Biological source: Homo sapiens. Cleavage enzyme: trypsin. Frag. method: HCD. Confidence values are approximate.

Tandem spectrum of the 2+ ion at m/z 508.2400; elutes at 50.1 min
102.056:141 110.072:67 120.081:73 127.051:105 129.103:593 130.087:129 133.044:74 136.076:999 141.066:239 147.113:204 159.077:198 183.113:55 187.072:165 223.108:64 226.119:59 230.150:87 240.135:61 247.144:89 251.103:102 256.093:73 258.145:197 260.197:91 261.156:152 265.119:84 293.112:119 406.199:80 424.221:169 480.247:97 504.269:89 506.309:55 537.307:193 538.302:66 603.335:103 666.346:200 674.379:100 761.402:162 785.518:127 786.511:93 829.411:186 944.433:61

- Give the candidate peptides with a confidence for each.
  ADYELYNK 99%

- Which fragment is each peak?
  102.056: immonium E | 129.103: y1-H2O+ | 130.087: y1-NH3+ | 136.076: immonium Y | 147.113: y1+ | 159.077: a2+ | 187.072: b2+ | 261.156: y2+ | 265.119: YE-CO internal | 293.112: YE internal | 406.199: y6-H2O++ | 424.221: y3+ | 537.307: y4+ | 666.346: y5+ | 829.411: y6+ | 944.433: y7+

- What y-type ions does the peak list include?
  y1, y2, y3, y4, y5, y6 and y7.

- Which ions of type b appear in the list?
  b2.